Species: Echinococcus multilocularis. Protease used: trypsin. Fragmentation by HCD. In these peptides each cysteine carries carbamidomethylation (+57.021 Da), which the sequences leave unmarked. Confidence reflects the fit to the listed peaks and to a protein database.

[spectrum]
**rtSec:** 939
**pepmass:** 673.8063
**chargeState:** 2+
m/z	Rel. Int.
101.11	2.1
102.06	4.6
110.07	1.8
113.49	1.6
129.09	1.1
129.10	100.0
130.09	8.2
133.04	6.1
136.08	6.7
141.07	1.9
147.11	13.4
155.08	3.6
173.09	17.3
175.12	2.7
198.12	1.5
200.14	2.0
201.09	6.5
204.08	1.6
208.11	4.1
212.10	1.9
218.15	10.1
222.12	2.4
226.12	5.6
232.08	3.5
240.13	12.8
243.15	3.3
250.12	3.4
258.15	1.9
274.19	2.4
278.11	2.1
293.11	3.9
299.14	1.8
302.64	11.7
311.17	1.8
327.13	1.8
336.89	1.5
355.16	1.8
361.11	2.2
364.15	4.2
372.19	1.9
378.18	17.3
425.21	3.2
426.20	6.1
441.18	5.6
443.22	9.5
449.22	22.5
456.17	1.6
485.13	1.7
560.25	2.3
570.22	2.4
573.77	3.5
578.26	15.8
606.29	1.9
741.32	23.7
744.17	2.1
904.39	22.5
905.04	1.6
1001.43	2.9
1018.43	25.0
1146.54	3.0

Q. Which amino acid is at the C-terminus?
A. Lysine, symbol K.

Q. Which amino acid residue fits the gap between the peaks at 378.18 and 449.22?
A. gap=71.04; residue=alanine (A); residue mass=71.04

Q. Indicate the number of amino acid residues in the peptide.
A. The peptide has 11 residues.

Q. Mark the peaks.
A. imm K at 101.11; imm E at 102.06; y1-H2O at 129.10; y1-NH3 at 130.09; imm C(cam) at 133.04; imm Y at 136.08; y1 at 147.11; a2 at 173.09; y2-H2O at 200.14; b2 at 201.09; internal AC-CO at 204.08; y2 at 218.15; internal AC at 232.08; internal EK-H2O at 240.13; internal KN at 243.15; internal NY-CO at 250.12; internal EK at 258.15; internal NY at 278.11; internal YE at 293.11; b3-H2O at 311.17; internal EAC at 361.11; internal YEA at 364.15; internal EKN at 372.19; y3 at 378.18; b4-H2O at 425.21; b4-NH3 at 426.20; internal NYY at 441.18; b4 at 443.22; y4 at 449.22; y5-H2O at 560.25; internal NYYE at 570.22; y9 2+ at 573.77; y5 at 578.26; b5 at 606.29; y6 at 741.32; y7 at 904.39; y8 at 1018.43

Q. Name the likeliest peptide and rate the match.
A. AEKNYYEACAK
Conf.: 99%
Other possibilities: none close

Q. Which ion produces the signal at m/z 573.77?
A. mz=573.77; ion=y9 2+; description=the last 9 residues (KNYYEACAK), charge 2+